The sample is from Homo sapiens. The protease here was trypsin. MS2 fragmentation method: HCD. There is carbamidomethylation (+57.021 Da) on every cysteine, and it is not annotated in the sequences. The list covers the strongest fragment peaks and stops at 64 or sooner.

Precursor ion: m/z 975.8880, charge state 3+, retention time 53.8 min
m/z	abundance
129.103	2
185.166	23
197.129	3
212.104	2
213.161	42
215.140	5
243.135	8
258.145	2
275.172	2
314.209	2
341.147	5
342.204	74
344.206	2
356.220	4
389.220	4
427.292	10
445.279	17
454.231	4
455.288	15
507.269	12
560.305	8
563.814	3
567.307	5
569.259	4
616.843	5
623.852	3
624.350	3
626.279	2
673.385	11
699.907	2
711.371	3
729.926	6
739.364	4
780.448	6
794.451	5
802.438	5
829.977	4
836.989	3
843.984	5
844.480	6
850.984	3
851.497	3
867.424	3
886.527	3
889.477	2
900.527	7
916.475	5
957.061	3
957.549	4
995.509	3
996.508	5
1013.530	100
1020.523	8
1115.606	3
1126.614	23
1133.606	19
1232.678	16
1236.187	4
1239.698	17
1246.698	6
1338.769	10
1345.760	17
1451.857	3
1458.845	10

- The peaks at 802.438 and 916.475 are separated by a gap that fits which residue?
  Between the peaks lies a gap of 114.037, matching asparagine (N), for which the residue mass is 114.043.

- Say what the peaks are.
  y2 +QK	275.172
y4 +GL	445.279
y5 +D	560.305
y6 +I	673.385
y7 +E	802.438
y8 +N	916.475
y9 +P	1013.530
y9(2+)	507.269
y10 +L	1126.614
y10(2+)	563.814
y11 +L	1239.698
y12 +V	1338.769
y13 +I	1451.857
y22(2+)	1236.187
b2 +VL	213.161
b3 +E	342.204
b4 +I	455.288
b8	900.527
b14(2+)	794.451
b15(2+) +V	843.984
b17(2+) +LL	957.061
y1-H2O	129.103
y2-NH3	258.145
y9-NH3	996.508
b22-NH3(2+)	1232.678
a2	185.166
a3	314.209
a4	427.292
int. PN	212.104
int. LE-CO	215.140
int. LE	243.135
int. PNE	341.147
int. LEI	356.220
int. PYK	389.220
int. LPNE	454.231
int. PNEID	569.259
int. PNEIDG	626.279
b15(2+) isotope	844.480

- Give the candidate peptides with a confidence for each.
  VLEIPYKGKDLSMIVLLPNEIDGLQK
P(correct): 0.99

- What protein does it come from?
  Serpin B3 (SERPINB3, P29508), residues 231 to 256; the same sequence is also encoded elsewhere (other genes: 1).